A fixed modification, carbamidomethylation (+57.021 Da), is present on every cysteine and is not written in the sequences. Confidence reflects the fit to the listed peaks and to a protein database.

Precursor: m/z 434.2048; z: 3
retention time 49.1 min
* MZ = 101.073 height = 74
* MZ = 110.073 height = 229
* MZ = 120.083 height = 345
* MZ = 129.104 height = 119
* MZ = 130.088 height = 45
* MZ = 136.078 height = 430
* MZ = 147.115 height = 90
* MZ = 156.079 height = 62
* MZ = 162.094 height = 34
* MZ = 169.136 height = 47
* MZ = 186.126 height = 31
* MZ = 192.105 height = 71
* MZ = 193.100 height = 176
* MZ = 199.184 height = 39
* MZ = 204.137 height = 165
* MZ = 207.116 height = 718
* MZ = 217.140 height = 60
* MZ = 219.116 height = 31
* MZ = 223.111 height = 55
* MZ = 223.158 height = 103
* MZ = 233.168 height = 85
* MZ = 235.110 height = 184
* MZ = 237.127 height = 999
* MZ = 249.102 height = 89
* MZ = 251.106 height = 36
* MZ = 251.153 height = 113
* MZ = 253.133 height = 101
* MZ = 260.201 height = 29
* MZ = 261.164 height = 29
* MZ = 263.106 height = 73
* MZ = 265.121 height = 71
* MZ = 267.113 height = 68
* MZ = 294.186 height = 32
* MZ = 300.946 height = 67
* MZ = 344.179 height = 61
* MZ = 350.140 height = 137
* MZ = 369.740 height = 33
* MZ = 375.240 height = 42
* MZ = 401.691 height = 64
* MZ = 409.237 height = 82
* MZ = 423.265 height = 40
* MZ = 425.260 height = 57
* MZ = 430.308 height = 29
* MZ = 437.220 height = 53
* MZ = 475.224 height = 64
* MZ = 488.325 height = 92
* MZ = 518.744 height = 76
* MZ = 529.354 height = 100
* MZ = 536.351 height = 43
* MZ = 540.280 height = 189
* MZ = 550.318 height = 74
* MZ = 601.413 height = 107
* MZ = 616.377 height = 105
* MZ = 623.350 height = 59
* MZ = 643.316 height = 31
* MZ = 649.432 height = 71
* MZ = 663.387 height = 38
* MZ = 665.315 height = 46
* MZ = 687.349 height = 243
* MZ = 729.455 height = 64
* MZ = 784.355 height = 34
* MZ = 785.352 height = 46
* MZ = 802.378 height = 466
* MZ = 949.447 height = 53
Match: TYSFDFMRPH
Confidence: firm, 99%
Chemical formula: C60H81N15O16S
Theoretical neutral mass: 1299.5706 Da
Precursor mass error: +16.8 ppm
Matched intensity: 64%
Bond coverage: 8 of 9
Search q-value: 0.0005
Observed mass: 1299.593 Da
Cleavage: one end was not made by the enzyme
Fragment assignments: 237.127 [a2]; 207.116 [internal SF-CO]; 802.378 [y6]; 136.078 [imm Y]; 120.083 [imm F]; 687.349 [y5]; 110.073 [imm H]; 540.280 [y4]; 235.110 [internal SF]; 350.140 [internal SFD]; 253.133 [y2]; 409.237 [y3]; 518.744 [y8^2]; 263.106 [internal FD]; 265.121 [b2]; 475.224 [y7^2]; 401.691 [y6^2]; 156.079 [y1]; 344.179 [y5^2]; 223.111 [internal YS-CO]; 949.447 [y7]; 785.352 [y6-NH3]; 251.106 [internal YS]

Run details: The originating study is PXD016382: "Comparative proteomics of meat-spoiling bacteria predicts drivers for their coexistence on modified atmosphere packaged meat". Sample conditions: material: bacterial cells; medium: meat simulation medium; time: exponential growth phase. Proteins were digested with trypsin. MS/MS on Q Exactive HF-X, fragmentation by HCD.